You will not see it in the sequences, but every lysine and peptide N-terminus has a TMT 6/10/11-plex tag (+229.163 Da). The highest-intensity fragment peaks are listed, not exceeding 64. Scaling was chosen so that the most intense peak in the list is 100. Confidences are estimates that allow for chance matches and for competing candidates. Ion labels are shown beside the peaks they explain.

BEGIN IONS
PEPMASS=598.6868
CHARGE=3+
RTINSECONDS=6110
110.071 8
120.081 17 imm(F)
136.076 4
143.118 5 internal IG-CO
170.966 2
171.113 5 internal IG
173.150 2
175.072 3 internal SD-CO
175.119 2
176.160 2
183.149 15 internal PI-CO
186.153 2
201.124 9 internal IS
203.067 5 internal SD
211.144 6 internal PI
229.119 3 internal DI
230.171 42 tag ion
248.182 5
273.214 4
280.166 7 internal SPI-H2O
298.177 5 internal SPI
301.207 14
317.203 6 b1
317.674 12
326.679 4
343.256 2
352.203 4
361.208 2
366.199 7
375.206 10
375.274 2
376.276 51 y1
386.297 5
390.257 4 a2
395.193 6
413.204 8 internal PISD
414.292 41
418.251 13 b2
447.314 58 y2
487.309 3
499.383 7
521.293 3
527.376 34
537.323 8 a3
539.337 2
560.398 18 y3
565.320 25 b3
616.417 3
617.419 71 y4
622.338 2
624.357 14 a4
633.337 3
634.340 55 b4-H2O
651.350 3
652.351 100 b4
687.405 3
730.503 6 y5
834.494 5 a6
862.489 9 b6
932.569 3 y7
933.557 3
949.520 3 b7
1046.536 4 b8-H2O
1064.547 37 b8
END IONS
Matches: {"STFSPISDIGLAK": "firm, 99%"}
Molecular formula: C76[13C]8H138N16[15N]2O24
Precursor error: +2.5 ppm
Share of listed intensity explained: 75%
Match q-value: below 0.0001
Source protein: Histone-lysine N-methyltransferase, H3 lysine-79 specific (DOT1L, Q8TEK3)
Species: Homo sapiens
Observed mass: 1793.039 Da
Residues the ladder does not order: P5-I6

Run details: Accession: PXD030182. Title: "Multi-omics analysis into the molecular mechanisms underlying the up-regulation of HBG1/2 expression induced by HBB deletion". This sample is of Homo sapiens origin. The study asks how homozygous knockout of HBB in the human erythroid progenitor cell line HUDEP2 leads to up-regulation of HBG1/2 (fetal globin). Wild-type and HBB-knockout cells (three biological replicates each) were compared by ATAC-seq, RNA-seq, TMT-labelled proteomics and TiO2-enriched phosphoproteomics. The sample: strain: HUDEP2; material: cells; mixed conditions: wild type and HBB knockout. Proteins were proteolysed with trypsin. Instrument: LTQ Orbitrap (fragmentation by HCD).